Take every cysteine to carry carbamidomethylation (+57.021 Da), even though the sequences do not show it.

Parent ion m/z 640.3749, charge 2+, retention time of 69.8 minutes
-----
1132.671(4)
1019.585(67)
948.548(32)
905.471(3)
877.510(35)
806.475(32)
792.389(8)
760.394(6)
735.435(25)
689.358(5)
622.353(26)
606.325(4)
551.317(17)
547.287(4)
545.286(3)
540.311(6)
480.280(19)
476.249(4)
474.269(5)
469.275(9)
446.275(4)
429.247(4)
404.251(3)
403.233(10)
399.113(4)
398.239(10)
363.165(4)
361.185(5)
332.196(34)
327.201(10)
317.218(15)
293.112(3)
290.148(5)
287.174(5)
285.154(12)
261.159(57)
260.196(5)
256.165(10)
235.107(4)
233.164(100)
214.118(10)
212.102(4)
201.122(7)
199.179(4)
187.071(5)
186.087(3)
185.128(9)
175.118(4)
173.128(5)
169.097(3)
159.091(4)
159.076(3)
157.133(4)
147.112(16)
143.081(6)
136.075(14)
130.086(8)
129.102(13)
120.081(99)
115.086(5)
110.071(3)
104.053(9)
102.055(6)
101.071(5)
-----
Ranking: {"FLAAAALAAYGIK": "almost certain, 99%"}
Molecular formula: C62H98N14O15
Monoisotopic mass: 1278.7336 Da
Mass error: +1.3 ppm
Matched intensity: 82%
Bonds covered: 12 of 12
Protein match: Prohibitin (LOC116300145, A0A6P8IE11)
Neutral mass: 1278.735 Da
Order not shown by the fragments: none
Peaks accounted for: 233.164 (a2), 120.081 (Imm-F), 1019.585 (y11), 261.159 (b2), 877.510 (y9), 332.196 (b3), 948.548 (y10), 806.475 (y8), 622.353 (y6), 735.435 (y7), 480.280 (y4), 551.317 (y5), 147.112 (y1), 317.218 (y3), 136.075 (Imm-Y), 129.102 (y1-H2O), 285.154 (int(AAAA)), 214.118 (int(AAA)), 327.201 (int(LAAA)), 403.233 (b4), 256.165 (int(LAA)), 185.128 (int(LA)), 130.086 (y1-NH3), 143.081 (int(AA)), 474.269 (b5), 260.196 (y2), 115.086 (int(AA-CO)), 235.107 (int(AY)), 363.165 (int(AAYG)), 157.133 (int(LA-CO)), 446.275 (a5), 1132.671 (y12)

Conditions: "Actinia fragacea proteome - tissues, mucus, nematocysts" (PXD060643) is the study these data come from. The sample originates from Actinia fragacea. Sample conditions: material: nematocysts; extract: SDT buffer protein extract, trypsin digest. Cleavage enzyme: trypsin. Mass spectrometer: Q Exactive HF.